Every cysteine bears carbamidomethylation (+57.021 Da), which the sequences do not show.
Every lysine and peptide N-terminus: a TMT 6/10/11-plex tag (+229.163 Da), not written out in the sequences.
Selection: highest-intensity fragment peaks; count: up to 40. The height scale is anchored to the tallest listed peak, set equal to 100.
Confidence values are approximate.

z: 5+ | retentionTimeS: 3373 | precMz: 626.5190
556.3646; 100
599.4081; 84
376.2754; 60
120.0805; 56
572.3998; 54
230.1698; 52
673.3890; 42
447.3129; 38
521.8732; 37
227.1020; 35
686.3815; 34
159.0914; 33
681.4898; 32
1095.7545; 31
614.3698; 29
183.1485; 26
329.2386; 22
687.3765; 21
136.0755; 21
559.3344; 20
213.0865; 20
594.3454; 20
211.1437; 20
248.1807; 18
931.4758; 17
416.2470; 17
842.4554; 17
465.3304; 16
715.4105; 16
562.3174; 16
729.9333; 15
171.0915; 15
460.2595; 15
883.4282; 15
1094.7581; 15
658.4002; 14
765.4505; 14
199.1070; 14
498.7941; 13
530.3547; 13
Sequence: VWGNVGTVEWADPIEDPDPEVM(+15.99)AK - probable
Chemical formula: C135[13C]8H216N30[15N]2O44S | Theoretical neutral mass: 3127.5578 Da | Cleavages seen: 6 of 23 | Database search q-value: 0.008 | Protein match: Heterogeneous nuclear ribonucleoprotein Q (SYNCRIP, O60506) | Residues: 313-336 | Species: Homo sapiens
What each peak is: y(1) = 376.2754 | tag ion = 230.1698 | y(2) = 447.3129 | b(4) = 686.3815 | immonium W = 159.0914 | b(1) = 329.2386 | y(3) = 594.3454 | y(6)++ = 460.2595

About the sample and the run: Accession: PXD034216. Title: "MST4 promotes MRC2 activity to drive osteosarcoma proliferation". Sample origin: Homo sapiens. The sample: strain: SaOS-2; material: osteosarcoma cells; tmt mix: MST4 overexpression and empty vector control, three replicates each. Digested with trypsin. The instrument in this experiment was Orbitrap Fusion; ions were fragmented by HCD.